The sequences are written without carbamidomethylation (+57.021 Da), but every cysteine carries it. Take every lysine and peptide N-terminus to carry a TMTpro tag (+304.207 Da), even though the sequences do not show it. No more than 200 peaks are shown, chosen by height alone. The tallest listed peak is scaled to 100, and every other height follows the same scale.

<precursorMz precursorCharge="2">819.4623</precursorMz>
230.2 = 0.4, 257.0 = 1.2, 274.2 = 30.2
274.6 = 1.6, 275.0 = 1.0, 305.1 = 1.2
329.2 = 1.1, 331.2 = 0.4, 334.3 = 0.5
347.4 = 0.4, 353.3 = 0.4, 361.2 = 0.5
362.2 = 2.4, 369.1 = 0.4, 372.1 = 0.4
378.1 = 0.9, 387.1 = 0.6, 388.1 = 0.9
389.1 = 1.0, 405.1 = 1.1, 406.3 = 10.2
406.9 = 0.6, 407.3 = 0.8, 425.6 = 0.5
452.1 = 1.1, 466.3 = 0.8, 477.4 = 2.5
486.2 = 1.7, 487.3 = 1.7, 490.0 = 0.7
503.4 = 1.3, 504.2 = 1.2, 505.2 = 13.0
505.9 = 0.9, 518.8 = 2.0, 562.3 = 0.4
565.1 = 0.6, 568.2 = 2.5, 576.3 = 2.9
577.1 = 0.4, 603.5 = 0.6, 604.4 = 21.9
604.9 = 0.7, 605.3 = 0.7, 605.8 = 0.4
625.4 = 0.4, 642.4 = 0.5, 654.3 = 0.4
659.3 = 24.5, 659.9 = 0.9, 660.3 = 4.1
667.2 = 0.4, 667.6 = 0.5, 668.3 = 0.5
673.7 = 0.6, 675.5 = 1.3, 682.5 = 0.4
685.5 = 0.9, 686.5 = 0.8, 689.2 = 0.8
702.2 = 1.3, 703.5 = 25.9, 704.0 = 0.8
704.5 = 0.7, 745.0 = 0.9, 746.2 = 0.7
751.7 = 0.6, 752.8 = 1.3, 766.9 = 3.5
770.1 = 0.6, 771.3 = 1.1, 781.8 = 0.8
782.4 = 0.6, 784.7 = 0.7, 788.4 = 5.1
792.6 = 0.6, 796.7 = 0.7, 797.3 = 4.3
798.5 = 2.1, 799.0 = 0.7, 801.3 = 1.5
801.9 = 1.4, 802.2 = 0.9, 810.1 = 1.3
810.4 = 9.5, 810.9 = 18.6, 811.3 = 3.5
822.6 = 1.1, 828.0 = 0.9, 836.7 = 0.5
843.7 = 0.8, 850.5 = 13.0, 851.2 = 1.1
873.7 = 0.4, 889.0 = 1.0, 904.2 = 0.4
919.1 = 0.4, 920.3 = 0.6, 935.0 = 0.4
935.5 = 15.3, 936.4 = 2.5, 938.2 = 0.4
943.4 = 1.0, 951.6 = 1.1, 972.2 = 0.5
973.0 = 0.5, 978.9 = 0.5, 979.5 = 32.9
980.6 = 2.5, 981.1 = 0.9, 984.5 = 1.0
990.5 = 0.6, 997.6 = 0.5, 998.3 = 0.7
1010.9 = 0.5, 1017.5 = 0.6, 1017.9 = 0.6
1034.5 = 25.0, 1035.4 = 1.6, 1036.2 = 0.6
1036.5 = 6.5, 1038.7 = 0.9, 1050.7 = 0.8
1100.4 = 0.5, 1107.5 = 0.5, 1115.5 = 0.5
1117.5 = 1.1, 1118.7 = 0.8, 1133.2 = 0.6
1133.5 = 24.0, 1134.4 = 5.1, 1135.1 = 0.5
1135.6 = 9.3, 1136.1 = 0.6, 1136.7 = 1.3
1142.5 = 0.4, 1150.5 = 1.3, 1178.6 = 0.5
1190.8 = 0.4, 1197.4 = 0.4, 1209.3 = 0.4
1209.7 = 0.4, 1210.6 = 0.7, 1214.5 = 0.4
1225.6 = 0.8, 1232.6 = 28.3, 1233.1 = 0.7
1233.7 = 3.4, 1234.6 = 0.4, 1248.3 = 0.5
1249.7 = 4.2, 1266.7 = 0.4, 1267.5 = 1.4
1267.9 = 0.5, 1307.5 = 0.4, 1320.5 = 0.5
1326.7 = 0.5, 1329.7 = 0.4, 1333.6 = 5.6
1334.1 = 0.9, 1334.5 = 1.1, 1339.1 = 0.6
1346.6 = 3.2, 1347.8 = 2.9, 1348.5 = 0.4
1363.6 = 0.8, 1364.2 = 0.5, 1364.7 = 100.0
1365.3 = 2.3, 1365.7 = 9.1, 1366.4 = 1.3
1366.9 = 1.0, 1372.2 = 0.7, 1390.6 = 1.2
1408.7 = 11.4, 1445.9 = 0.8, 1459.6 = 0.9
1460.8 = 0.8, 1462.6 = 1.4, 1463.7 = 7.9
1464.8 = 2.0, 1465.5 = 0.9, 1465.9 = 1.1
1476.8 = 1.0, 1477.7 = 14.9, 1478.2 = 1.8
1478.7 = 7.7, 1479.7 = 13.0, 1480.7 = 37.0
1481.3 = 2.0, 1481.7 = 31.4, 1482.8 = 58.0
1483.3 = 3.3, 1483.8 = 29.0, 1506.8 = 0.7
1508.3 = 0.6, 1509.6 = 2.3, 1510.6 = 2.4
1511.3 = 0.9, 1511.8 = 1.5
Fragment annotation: 274.2 y2 +VR, 659.3 y6, 788.4 y7 +E, 935.5 y8 +F, 1034.5 y9 +V, 1133.5 y10 +V, 1232.6 y11 +V, 406.3 b1 +T, 505.2 b2 +V, 604.4 b3 +V, 703.5 b4 +V, 850.5 b5 +F, 979.5 b6 +E, 1036.5 b7 +G, 1135.6 b8 +V, 1249.7 b9 +N, 1364.7 b10 +D, 1463.7 b11 +V, 1346.6 b10-18, 477.4 a2, 576.3 a3, 810.4 prec-18(2+), 936.4 y8 M+1, 980.6 b6 M+1, 1035.4 y9 M+1, 1134.4 y10 M+1, 1464.8 b11 M+1
Sequence: TVVVFEGVNDVR
How sure: very high
Elemental formula: C67[13C]7H121N17[15N]2O22; Calculated mass: 1636.9109 Da; Mass error: -0.5 ppm; Explained intensity: 52%; Bond coverage: 11 of 11; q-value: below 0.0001; From protein: Acylhydrolase (KY5_6656c, A0A291QJN2); Protein positions: 468-479; Observed mass: 1636.910 Da; Order not fixed by the main ion series: none

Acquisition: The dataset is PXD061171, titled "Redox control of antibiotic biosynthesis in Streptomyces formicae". The sample is from Streptomyces formicae. The sample: material: whole-cell biomass; medium: SFM agar; time: 5 days growth. The proteins were cleaved with trypsin. Data were collected with CID fragmentation on Orbitrap Eclipse. Fragment m/z values are accurate only to about 0.5.